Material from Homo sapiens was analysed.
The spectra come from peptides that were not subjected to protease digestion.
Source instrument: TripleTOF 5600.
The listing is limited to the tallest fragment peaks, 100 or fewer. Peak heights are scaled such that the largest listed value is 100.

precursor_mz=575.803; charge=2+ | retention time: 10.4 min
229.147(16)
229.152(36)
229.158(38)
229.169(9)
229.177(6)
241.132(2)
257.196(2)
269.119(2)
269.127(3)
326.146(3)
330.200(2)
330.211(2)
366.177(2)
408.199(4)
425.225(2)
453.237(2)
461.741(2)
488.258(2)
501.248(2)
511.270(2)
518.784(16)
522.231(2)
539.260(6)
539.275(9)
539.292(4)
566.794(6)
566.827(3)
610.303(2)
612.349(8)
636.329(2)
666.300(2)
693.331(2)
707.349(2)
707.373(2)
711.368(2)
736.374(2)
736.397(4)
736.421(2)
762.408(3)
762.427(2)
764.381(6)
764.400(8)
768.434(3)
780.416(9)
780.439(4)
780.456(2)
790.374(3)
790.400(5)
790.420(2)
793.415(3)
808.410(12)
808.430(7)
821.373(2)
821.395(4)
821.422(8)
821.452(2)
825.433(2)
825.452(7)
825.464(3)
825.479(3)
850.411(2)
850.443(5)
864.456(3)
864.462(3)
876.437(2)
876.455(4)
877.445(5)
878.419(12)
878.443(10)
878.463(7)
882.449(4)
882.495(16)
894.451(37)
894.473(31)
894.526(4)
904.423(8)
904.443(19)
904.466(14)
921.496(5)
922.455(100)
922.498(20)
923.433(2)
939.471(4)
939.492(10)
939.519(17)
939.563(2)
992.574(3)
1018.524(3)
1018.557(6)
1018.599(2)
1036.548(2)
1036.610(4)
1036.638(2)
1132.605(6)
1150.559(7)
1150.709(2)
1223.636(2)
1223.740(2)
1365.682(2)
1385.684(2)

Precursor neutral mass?
That works out to 1149.591 Da: (m/z − 1.00728) × 2.

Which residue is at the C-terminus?
Leucine or isoleucine, symbol L/I.

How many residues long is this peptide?
The peptide is 14 residues long.

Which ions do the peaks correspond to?
229.152 y_2+ +PL, 330.200 y_3+ +T, 768.434 y_8+, 825.452 y_9+ +G, 882.495 y_10+ +G, 939.492 y_11+ +G, 1036.548 y_12+ +P, 518.784 y_12++, 269.127 b_4+, 326.146 b_5+ +G, 539.275 b_7+ +GR, 636.329 b_8+ +P, 693.331 b_9+ +G, 764.381 b_10+ +A, 821.395 b_11+ +G, 922.455 b_12+ +T, 808.430 y_9-NH3+, 864.462 y_10-H2O+, 921.496 y_11-H2O+, 461.741 y_11-NH3++, 1018.557 y_12-H2O+, 904.443 b_12-H2O+, 501.248 b_13-H2O++, 511.270 a_7+, 894.451 a_12+, 566.794 precursor-H2O++, 425.225 internal PGGGR

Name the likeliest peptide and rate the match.
- GGPGGGRPGAGTPL: high

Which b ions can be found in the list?
b4, b5, b7, b8, b9, b10, b11 and b12.

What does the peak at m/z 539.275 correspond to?
The signal at m/z 539.275 corresponds to b_7+, namely the first 7 residues (GGPGGGR), charge 1+.

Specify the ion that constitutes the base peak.
That peak, m/z 922.455, is b_12+: the first 12 residues (GGPGGGRPGAGT), charge 1+.